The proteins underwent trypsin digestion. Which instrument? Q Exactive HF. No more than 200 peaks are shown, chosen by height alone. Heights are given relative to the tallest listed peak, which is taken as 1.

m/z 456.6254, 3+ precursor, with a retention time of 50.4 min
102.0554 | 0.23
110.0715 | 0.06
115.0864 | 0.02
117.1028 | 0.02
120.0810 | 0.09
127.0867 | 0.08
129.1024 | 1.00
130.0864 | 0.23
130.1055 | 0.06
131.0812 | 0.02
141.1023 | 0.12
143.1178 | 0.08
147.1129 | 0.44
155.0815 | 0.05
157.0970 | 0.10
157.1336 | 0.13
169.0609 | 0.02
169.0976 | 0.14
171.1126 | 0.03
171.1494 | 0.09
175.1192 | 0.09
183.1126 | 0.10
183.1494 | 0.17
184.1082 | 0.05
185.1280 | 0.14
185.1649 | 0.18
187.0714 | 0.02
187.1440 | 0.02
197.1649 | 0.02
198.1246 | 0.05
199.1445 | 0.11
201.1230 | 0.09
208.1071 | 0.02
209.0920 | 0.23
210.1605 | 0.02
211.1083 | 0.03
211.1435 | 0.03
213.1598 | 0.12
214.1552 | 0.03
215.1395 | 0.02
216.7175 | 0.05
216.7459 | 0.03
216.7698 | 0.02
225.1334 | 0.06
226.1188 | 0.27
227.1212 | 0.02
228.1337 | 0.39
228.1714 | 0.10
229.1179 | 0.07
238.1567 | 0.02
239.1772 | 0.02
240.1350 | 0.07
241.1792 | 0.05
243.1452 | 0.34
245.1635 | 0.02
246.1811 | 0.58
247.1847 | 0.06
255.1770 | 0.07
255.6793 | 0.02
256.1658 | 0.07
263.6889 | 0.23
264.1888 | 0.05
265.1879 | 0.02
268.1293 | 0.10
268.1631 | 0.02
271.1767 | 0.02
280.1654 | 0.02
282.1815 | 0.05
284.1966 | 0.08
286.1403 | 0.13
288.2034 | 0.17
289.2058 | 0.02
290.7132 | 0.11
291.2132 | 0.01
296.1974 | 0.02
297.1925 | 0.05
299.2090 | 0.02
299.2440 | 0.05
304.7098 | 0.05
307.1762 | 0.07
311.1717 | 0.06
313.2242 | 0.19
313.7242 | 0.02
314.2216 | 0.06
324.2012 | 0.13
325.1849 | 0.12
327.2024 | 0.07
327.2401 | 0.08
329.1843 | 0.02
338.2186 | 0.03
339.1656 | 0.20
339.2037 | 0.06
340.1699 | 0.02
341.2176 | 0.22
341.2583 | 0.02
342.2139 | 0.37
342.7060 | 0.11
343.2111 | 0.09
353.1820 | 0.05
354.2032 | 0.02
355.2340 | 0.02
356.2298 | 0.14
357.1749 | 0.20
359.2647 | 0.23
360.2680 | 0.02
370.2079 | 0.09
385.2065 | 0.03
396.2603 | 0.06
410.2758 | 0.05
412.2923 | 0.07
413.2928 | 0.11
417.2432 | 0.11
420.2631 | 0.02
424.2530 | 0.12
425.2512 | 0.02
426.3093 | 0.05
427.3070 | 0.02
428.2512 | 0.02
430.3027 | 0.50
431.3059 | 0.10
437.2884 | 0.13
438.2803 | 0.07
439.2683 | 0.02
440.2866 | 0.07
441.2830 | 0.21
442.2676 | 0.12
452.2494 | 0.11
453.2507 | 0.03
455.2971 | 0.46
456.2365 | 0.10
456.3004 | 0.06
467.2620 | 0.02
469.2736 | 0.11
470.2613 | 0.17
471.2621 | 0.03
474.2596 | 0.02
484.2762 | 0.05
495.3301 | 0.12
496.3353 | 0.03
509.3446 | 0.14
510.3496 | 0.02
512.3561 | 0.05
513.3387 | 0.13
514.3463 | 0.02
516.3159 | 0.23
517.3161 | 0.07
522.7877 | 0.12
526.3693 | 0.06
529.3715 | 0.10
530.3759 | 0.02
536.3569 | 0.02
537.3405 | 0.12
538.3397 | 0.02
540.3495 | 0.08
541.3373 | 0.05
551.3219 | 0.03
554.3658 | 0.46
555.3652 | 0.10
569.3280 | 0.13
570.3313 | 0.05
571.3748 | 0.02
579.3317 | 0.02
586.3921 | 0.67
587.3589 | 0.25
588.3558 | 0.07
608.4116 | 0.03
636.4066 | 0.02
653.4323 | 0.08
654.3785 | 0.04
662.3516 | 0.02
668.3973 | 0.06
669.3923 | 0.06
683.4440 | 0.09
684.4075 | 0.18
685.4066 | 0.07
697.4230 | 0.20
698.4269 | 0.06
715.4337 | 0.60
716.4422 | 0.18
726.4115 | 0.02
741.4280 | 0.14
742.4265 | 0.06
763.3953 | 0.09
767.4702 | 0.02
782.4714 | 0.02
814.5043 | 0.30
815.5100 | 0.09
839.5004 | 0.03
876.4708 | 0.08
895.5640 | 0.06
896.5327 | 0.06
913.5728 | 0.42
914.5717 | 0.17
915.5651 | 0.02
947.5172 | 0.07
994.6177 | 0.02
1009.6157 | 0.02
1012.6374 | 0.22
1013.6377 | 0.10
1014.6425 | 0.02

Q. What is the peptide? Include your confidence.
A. INKVVVEGVAIVK, near certain

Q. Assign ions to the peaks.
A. Imm-E at 102.0554, y1-H2O at 129.1024, y1-NH3 at 130.0864, y1-H2O M+1 at 130.1055, y1 at 147.1129, b2-NH3 at 211.1083, b2 at 228.1337, y2-H2O at 228.1714, y2 at 246.1811, y2 M+1 at 247.1847, y5 2+ at 265.1879, internal-VEG-H2O at 268.1293, internal-VAI at 284.1966, internal-VEG at 286.1403, internal-KVV at 327.2401, b3-H2O at 338.2186, b3-NH3 at 339.2037, internal-GVAI at 341.2176, internal-NKV at 342.2139, b3 at 356.2298, internal-EGVA at 357.1749, y3 at 359.2647, y3 M+1 at 360.2680, internal-VVEG at 385.2065, y4-H2O at 412.2923, internal-KVVV at 426.3093, y4 at 430.3027, y4 M+1 at 431.3059, b4-H2O at 437.2884, internal-NKVV at 441.2830, a5 at 526.3693, y5 at 529.3715, y5 M+1 at 530.3759, b5-H2O at 536.3569, b5-NH3 at 537.3405, b5-NH3 M+1 at 538.3397, b5 at 554.3658, b5 M+1 at 555.3652, y6 at 586.3921, b6-NH3 at 636.4066, b6 at 653.4323, y7-H2O at 697.4230, y7-H2O M+1 at 698.4269, y7 at 715.4337, y7 M+1 at 716.4422, b7 at 782.4714, y8 at 814.5043, y8 M+1 at 815.5100, b8 at 839.5004, y9-H2O at 895.5640, y9 at 913.5728, y9 M+1 at 914.5717, y10 at 1012.6374, y10 M+1 at 1013.6377, y10 M+2 at 1014.6425

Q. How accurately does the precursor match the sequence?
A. The calculated m/z comes out at 456.6255, for an error of -0.3 ppm.

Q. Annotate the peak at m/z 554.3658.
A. The ion at m/z 554.3658 is b5, corresponding to the first 5 residues (INKVV), charge 1+.